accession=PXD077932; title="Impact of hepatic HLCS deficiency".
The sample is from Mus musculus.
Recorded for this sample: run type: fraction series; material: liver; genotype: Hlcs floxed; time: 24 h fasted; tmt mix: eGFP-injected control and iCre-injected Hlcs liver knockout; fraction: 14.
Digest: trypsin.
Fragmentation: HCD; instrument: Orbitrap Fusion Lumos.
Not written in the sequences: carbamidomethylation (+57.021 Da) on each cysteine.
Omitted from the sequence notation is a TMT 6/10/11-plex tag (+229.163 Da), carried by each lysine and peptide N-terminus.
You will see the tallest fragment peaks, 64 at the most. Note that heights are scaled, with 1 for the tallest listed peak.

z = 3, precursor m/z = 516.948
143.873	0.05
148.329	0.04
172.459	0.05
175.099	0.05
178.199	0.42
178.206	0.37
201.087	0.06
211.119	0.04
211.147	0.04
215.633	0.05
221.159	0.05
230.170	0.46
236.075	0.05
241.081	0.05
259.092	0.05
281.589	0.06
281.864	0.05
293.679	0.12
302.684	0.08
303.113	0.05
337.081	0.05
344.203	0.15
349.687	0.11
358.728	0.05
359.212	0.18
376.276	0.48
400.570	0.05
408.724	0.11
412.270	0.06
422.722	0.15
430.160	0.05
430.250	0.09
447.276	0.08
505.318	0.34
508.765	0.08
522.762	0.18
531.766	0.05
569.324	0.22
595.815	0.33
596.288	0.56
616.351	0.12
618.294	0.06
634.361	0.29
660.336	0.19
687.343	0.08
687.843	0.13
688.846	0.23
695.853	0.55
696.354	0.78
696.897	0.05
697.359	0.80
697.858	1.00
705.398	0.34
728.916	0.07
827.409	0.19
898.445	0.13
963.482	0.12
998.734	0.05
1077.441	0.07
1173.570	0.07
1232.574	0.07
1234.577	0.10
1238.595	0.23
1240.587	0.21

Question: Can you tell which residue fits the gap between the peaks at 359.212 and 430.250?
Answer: The gap comes to 71.038. The residue that fits is alanine (A), residue mass 71.037.

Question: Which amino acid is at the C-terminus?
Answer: Lysine (K)

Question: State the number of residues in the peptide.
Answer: 9 residues long.

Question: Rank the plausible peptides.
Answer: EAREEAEEK [high]

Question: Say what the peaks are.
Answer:
376.276 y1
505.318 y2
634.361 y3
705.398 y4
963.482 y6
595.815 y8^2
359.212 b1
430.250 b2
293.679 b3^2
422.722 b5^2
522.762 b7^2
616.351 y3-18
569.324 b3-17
349.687 b4-17^2
827.409 b5-17
898.445 b6-17
230.170 tag ion

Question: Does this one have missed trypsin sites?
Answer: 1 (after R3).